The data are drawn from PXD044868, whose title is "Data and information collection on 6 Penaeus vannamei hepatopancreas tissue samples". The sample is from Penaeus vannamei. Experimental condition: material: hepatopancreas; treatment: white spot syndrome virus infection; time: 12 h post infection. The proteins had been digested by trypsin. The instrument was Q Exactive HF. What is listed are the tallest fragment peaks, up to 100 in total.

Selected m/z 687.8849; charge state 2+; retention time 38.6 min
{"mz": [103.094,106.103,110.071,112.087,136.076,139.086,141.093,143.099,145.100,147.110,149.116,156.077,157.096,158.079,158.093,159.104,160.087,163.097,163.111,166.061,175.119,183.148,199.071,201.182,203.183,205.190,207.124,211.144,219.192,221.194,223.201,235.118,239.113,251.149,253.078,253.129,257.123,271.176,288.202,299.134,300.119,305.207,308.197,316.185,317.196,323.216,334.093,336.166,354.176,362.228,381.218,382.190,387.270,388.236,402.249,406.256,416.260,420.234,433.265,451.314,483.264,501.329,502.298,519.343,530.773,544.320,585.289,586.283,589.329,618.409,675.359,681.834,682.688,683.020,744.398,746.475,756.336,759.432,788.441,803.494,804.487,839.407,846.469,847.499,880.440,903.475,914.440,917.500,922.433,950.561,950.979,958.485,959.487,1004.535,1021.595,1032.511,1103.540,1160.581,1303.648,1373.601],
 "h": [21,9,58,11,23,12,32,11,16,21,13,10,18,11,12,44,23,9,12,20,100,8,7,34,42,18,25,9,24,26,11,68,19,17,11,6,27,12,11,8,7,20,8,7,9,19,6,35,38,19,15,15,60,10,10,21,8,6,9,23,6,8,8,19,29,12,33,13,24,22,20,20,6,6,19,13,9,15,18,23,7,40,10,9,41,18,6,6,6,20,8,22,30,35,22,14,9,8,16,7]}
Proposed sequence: [iTRAQ8plex]-TIVQGFAPHT
Confidence: 99%
Alternatives: -
Modifications: an iTRAQ 8-plex tag on the N-terminus
Molecular formula: C56[13C]7H99N16[15N]O17
Theoretical neutral mass: 1373.7610 Da
Error: -4.2 ppm
Observed mass: 1373.755 Da
Peptide ends: one end was not made by the enzyme
Fragment annotation: [(257.123, "y2"), (354.176, "y3"), (406.256, "b1"), (519.343, "b2"), (618.409, "b3"), (746.475, "b4"), (803.494, "b5"), (950.561, "b6"), (1021.595, "b7"), (239.113, "y2-H2O"), (336.166, "y3-H2O"), (839.407, "y8-NH3"), (501.329, "b2-H2O"), (110.071, "immonium H")]